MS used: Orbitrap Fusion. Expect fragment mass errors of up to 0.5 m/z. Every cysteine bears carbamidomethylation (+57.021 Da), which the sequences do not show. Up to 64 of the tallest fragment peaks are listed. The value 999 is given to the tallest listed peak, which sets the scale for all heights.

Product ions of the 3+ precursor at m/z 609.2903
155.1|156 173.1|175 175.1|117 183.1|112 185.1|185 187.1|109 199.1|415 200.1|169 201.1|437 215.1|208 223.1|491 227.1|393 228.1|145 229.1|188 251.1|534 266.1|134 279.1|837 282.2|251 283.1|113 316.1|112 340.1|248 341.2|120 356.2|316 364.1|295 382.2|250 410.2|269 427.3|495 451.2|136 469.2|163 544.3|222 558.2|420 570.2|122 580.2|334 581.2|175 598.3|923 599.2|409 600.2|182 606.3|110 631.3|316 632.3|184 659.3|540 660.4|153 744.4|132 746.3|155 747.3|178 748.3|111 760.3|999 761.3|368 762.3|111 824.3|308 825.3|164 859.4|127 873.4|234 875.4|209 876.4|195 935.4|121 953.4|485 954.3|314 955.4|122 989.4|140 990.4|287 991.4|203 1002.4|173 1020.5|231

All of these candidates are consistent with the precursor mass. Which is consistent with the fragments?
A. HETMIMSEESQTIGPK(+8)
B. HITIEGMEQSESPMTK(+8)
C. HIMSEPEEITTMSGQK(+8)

Select C (HIMSEPEEITTMSGQK(+8)). For the b and y ions, the match counts are 3 for A, 2 for B and 15 for C.

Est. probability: 0.99
Annotation: 760.3 y7, 598.3 b5, 659.3 y6, 251.1 b2, 427.3 y4, 223.1 a2, 953.4 b8, 558.2 y5, 599.2 b5 M+1, 761.3 y7 M+1, 580.2 b5-H2O, 954.3 b8 M+1, 824.3 b7, 364.1 b3-H2O, 410.2 y4-NH3, 382.2 b3, 340.1 y3, 873.4 y8, 1002.4 y9, 825.3 b7 M+1, 469.2 b4, 155.1 y1, 660.4 y6 M+1, 451.2 b4-H2O, 266.1 y2-NH3, 570.2 a5, 935.4 b8-H2O, 283.1 y2